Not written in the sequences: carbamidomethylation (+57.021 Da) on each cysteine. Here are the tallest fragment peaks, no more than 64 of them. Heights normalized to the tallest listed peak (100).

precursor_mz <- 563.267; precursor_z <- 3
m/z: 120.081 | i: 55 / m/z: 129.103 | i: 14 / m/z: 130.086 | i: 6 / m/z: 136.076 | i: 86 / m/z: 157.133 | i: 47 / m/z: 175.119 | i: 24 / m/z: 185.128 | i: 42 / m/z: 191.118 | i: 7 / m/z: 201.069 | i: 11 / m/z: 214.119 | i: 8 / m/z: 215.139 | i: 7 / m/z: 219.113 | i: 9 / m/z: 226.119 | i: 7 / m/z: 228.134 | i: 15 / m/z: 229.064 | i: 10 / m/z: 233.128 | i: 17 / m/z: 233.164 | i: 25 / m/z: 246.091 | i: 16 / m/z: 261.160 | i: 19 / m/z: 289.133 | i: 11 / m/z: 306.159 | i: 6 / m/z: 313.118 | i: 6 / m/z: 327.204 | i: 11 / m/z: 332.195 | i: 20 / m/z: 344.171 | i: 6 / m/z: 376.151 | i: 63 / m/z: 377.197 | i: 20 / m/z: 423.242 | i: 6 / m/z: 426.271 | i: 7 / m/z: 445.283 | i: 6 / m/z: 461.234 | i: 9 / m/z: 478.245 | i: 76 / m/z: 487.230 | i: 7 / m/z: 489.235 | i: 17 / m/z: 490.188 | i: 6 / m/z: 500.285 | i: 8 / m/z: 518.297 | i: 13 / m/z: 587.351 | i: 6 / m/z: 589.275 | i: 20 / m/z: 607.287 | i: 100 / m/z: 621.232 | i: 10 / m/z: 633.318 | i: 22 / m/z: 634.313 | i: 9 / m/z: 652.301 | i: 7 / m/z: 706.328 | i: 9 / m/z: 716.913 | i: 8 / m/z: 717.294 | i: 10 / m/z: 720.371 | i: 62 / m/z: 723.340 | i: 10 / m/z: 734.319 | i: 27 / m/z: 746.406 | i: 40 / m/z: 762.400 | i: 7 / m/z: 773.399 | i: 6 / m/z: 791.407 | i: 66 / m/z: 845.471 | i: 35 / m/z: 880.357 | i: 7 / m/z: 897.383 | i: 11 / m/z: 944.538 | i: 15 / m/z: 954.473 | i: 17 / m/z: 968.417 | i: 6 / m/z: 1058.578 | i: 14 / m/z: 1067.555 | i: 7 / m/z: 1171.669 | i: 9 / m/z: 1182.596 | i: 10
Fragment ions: 175.119 is y1, 306.159 is y2, 377.197 is y3, 478.245 is y4, 607.287 is y5, 720.371 is y6, 791.407 is y7, 954.473 is y8, 1067.555 is y9, 246.091 is b2, 621.232 is b5, 734.319 is b6, 897.383 is b7, 968.417 is b8, 289.133 is y2-NH3, 589.275 is y5-H2O, 773.399 is y7-H2O, 229.064 is b2-NH3, 717.294 is b6-NH3, 880.357 is b7-NH3, 157.133 is internal-AL-CO, 185.128 is internal-AL, 376.151 is internal-PYD, 489.235 is internal-PYDL, 652.301 is internal-PYDLY, 723.340 is internal-PYDLYA, 136.076 is imm(Y)
Peptide: MNPYDLYALETAMR (confident, 99%)
PTMs: none | Molecular formula: C74H114N18O23S2 | Calculated monoisotopic mass: 1686.7746 Da | Share of listed intensity explained: 62% | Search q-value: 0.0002 | Order not fixed by the main ion series: M1-N2, P3-D5

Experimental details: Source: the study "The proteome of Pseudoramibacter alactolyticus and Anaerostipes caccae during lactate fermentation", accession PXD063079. Organisms in this study: Anaerostipes caccae and Pseudoramibacter alactolyticus. Proteomics of the chain-elongating bacteria Pseudoramibacter alactolyticus and Anaerostipes caccae grown on lactate with added acetate. For P. alactolyticus, the effect of leaving out acetate on the soluble proteome was also tested by comparing cultures grown on lactate with and without acetate. The sample: material: cells; time: mid-exponential phase. Proteins were cut into peptides with trypsin. Run on Q Exactive, fragmented with HCD.